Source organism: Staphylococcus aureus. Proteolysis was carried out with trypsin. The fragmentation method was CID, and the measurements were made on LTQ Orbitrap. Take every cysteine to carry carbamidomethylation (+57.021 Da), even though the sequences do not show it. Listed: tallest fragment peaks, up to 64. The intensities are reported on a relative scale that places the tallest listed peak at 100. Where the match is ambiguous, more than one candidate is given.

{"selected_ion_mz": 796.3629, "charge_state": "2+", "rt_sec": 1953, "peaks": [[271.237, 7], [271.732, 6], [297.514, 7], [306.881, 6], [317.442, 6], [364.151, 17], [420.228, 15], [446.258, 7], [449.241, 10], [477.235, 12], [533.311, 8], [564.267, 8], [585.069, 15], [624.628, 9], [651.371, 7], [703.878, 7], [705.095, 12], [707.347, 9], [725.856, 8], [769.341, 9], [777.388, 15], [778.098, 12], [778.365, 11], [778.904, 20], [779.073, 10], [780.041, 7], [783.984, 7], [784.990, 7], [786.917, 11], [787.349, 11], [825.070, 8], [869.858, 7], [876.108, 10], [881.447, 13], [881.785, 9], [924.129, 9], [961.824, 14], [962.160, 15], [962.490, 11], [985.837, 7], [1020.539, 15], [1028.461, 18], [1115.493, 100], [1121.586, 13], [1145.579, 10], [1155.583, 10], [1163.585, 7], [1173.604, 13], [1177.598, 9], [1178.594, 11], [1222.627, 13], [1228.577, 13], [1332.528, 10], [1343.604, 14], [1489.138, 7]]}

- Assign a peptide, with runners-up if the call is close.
  1. FTDISDDM(ox)EYVLK 99%

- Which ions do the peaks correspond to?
  b(3) 364.151 | a(4) 449.241 | b(4) 477.235 | b(5) 564.267 | y(5) 651.371 | y(8) 1028.461 | y(9) 1115.493 | y(10) 1228.577 | b(11) 1332.528 | y(11) 1343.604

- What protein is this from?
  6-phosphogluconate dehydrogenase, decarboxylating (G0Z46_12745, A0A6G4QI60), residues 60 to 72 (other genes whose proteins hold it: 2).

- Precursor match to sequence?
  The theoretical m/z is 796.3634, which gives an error of -0.7 ppm.

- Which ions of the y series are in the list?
  y5, y8, y9, y10 and y11.

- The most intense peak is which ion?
  m/z 1115.493, ion y(9), the last 9 residues (SDDMEYVLK), charge 1+.